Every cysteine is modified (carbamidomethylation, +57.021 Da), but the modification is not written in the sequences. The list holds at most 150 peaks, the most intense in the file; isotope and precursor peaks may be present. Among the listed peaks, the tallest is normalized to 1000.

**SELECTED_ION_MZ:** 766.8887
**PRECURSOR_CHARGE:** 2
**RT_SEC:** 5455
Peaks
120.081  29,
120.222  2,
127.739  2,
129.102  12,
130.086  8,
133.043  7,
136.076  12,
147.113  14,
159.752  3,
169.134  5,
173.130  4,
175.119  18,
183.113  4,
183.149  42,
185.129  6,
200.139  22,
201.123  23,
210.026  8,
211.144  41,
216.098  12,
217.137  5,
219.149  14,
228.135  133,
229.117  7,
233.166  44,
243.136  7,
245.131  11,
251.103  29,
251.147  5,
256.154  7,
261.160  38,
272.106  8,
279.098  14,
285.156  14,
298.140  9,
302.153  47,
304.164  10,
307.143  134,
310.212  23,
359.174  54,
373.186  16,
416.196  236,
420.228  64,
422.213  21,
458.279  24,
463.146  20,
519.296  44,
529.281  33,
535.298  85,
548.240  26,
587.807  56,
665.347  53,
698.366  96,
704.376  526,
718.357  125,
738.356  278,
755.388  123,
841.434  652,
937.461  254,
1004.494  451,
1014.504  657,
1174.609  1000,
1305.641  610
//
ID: [+43.0058]-ALMGLYHGQVLCK (0.85)
Modified residues: carbamylation on the N-terminus | Molecular formula: C67H109N19O18S2 | Theoretical neutral mass: 1531.7639 Da | Backbone bonds with an ion: 10 of 12 | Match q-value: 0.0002 | Source protein: Trifunctional enzyme subunit alpha, mitochondrial (HADHA, P40939) | Position in protein: 338-350 | Order not fixed by the main ion series: A1-L2, G8-Q9
Matched peaks: {"129.10": "y1-H2O", "130.09": "y1-NH3", "133.04": "immonium C(cam)", "136.08": "immonium Y", "147.11": "y1", "200.14": "a2", "217.14": "internal-LM-CO", "228.14": "b2", "245.13": "internal-LM", "285.16": "internal-GQV", "302.15": "internal-LMG", "307.14": "y2", "359.17": "b3", "416.20": "b4", "420.23": "y3", "422.21": "internal-HGQV", "519.30": "y4", "529.28": "b5", "587.81": "y10^2", "704.38": "y6", "841.43": "y7", "1004.49": "y8", "1174.61": "y10", "1305.64": "y11"}

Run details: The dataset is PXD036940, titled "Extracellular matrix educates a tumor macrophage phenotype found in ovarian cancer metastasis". Biological source: Homo sapiens. Experimental condition: clinical group: ovarian cancer metastasis; extract: ECM enrichment, urea solubilization, trypsin digest. Enzyme: trypsin. Instrument = Q Exactive.